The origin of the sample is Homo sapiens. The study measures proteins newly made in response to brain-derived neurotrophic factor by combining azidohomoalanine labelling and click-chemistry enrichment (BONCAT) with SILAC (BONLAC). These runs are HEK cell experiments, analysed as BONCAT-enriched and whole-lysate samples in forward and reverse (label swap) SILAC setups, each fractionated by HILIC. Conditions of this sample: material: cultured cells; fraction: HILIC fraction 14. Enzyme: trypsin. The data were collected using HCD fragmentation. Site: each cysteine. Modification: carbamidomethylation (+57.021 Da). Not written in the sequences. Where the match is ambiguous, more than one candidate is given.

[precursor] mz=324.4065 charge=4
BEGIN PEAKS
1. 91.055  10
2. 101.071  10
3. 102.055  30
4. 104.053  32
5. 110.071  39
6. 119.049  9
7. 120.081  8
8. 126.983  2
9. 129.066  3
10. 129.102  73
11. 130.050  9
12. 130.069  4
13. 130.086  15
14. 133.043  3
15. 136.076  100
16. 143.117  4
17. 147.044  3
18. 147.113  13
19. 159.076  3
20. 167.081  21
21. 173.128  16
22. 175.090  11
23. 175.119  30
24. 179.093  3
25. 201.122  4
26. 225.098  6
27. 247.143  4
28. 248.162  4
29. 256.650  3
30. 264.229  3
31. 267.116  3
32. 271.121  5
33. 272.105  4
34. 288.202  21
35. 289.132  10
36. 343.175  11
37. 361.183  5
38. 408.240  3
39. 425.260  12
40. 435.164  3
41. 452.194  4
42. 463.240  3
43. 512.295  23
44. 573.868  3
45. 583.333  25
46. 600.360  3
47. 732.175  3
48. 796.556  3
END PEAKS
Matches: {"KCYEMASHLR": "99%"}
Modifications: only the fixed ones | Chemical formula: C54H87N17O16S2 | Calculated monoisotopic mass: 1293.5958 Da | Mass error: +0.8 ppm | Intensity explained: 57% | Bonds covered: 7 of 9 | Measured neutral mass: 1293.597 Da | Residues the ladder does not order: K1-C2, E4-M5
Annotated peaks:
Imm-E: 102.055
Imm-M: 104.053
Imm-H: 110.071
Imm-C(cam): 133.043
Imm-Y: 136.076
int AS: 159.076
y1: 175.119
int SH: 225.098
y4++: 256.650
b2-H2O: 271.121
b2-NH3: 272.105
y2: 288.202
b2: 289.132
y3-NH3: 408.240
y3: 425.260
b3-NH3: 435.164
b3: 452.194
y4: 512.295
y5: 583.333